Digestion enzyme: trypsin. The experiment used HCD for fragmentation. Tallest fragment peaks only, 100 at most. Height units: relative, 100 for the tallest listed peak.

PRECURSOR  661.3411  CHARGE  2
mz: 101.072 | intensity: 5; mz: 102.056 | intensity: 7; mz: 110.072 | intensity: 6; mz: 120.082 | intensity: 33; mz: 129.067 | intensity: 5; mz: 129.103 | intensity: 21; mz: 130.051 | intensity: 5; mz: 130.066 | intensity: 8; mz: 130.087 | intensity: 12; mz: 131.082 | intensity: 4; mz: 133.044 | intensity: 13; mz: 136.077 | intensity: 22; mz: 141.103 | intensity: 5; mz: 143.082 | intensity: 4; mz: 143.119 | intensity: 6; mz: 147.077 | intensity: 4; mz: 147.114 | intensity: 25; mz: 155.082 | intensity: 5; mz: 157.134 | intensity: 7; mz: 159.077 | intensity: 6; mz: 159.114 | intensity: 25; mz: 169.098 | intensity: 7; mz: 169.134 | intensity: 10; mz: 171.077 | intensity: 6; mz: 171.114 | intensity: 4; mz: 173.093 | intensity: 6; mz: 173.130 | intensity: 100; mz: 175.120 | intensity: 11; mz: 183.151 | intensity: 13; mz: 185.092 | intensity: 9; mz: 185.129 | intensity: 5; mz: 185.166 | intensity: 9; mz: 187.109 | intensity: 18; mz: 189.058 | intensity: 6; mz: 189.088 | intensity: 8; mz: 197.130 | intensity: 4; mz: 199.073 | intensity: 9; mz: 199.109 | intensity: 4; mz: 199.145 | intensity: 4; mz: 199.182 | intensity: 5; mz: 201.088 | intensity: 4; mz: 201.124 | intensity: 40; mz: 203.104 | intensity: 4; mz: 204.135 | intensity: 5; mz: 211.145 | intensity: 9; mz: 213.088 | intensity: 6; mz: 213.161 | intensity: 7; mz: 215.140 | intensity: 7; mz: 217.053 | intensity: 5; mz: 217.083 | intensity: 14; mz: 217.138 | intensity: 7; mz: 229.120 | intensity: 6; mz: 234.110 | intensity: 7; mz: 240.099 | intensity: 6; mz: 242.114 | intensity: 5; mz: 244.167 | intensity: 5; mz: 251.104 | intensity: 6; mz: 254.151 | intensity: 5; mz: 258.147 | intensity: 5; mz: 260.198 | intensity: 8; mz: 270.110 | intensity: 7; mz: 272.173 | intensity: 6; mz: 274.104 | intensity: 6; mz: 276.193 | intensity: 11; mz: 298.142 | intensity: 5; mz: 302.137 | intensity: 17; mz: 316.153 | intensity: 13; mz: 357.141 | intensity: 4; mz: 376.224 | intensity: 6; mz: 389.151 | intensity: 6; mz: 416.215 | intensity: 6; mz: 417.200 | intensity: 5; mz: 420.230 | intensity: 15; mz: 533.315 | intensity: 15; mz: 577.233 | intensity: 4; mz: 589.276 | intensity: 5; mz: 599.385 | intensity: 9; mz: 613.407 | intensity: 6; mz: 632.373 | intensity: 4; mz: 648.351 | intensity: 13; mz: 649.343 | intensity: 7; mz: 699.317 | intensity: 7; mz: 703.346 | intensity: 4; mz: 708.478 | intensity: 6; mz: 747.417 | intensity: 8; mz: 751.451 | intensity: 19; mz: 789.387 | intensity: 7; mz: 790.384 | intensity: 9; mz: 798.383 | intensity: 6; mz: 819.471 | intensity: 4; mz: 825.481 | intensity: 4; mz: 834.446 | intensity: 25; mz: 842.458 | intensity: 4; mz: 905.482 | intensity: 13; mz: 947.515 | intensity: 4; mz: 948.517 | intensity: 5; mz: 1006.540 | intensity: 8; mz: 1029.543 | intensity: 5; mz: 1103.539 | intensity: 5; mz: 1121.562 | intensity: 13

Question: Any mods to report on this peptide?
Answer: Yes - carbamidomethylation on C10.

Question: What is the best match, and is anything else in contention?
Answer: SLDTASVDLC(cam)IK
Certainty: 0.99

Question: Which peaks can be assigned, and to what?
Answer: y1-H2O (129.103); y1-NH3 (130.087); Imm-C(cam) (133.044); y1 (147.114); a2 (173.130); b2 (201.124); internal-ASV (258.147); y2 (260.198); b3-H2O (298.142); internal-SVD (302.137); b3 (316.153); internal-DLC(cam) (389.151); b4 (417.200); y3 (420.230); y4 (533.315); y5 (648.351); y6 (747.417); y7 (834.446); y8 (905.482); y9 (1006.540); y10-H2O (1103.539); y10 (1121.562)

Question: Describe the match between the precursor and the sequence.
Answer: The error is +6.1 ppm, given a calculated m/z of 661.3370.

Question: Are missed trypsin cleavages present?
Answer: No.

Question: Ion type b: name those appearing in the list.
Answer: b2, b3 and b4.

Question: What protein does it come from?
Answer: Trimethyllysine dioxygenase, mitochondrial (TMLHE, Q9NVH6), residues 94 to 105.